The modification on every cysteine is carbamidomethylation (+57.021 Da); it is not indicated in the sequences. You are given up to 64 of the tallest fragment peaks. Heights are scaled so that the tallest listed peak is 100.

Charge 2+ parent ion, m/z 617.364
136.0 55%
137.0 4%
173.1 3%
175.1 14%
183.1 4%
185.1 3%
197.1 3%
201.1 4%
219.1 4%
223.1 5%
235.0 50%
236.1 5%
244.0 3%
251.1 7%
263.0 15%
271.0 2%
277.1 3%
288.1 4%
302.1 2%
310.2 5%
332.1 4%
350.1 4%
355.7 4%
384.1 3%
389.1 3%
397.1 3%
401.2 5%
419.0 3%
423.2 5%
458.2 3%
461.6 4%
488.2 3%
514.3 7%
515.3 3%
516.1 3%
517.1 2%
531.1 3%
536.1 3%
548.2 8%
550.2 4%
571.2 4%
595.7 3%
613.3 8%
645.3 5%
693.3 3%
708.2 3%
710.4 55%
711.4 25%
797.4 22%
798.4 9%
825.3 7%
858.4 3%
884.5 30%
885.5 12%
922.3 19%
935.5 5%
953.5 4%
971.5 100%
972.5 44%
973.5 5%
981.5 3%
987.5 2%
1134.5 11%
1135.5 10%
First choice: VYSSSPVLLIR, probability 99%
PTMs: none | Molecular formula: C57H96N14O16 | Explained intensity: 76% | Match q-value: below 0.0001 | From protein: UspA (Tery_4503, Q10W85)
Annotation: 175.1 is y1; 288.1 is y2; 401.2 is y3; 514.3 is y4; 613.3 is y5; 710.4 is y6; 355.7 is y6 2+; 797.4 is y7; 884.5 is y8; 971.5 is y9; 1134.5 is y10; 263.0 is b2; 350.1 is b3; 271.0 is y2-NH3; 384.1 is y3-NH3; 693.3 is y6-NH3; 953.5 is y9-H2O; 332.1 is b3-H2O; 419.0 is b4-H2O; 235.0 is a2; 136.0 is imm Y; 515.3 is y4 M+1; 711.4 is y6 M+1; 798.4 is y7 M+1; 885.5 is y8 M+1; 972.5 is y9 M+1; 1135.5 is y10 M+1

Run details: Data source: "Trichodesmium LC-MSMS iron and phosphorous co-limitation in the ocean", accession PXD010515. Source species: Trichodesmium erythraeum IMS101. Sample details: strain: IMS101. Enzymatic digestion was performed using trypsin. The instrument used was Orbitrap Fusion. Low-resolution MS/MS; allow 0.5 m/z on fragment masses.